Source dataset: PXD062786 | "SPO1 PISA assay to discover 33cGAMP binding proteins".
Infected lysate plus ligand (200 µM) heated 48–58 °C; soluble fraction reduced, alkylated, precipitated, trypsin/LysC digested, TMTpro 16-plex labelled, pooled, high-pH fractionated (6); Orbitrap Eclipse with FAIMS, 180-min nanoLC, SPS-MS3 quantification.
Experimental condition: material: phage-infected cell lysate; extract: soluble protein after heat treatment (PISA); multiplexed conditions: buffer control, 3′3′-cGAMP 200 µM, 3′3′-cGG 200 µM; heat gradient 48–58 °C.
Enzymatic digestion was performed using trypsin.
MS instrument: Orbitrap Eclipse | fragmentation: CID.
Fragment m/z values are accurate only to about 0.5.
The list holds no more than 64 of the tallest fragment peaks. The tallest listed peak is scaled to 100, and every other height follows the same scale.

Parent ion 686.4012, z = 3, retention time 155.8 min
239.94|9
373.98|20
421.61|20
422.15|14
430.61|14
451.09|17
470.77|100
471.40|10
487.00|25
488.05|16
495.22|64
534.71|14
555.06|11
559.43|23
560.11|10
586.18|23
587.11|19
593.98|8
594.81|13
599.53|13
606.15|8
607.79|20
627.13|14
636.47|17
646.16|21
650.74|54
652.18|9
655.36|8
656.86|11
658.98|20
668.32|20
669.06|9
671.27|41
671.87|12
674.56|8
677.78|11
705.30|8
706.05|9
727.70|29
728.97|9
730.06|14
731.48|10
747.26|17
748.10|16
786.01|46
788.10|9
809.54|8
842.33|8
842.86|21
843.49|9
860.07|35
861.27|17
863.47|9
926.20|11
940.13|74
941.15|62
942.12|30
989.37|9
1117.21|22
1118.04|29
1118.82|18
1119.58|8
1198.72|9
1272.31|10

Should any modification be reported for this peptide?
Yes, the peptide bears a TMTpro tag on the N-terminus.

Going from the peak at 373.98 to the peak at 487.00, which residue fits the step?
Here the gap is 113.02, a match for leucine or isoleucine (L/I) with its residue mass of 113.08.

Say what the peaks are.
y3 +QAR: 373.98
y4 +L: 487.00
y5 +V: 586.18
y8^2 +GSI: 422.15
y9 +P: 940.13
y9^2: 470.77
y10^2 +Q: 534.71
y13^2 +TIE: 706.05
b3 +(+304.21)-EIV: 646.16
b4 +T: 747.26
b5 +I: 860.07
b6 +E: 989.37
b6^2: 495.22
b7 +Q: 1117.21
b8^2 +P: 607.79
b9^2 +G: 636.47
b9-H2O^2: 627.13
b12^2 or y7: 786.01
b5 iso1: 861.27

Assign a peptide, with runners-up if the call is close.
1) (+304.21)-EIVTIEQPGSIVLQAR, 99%

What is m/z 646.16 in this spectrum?
That's b3 at m/z 646.16, in other words the first 3 residues (EIV), charge 1+.

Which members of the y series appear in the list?
y3, y4, y5, y8, y9, y10 and y13.

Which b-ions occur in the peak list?
b3, b4, b5, b6, b7, b8 and b9.

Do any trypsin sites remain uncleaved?
Zero.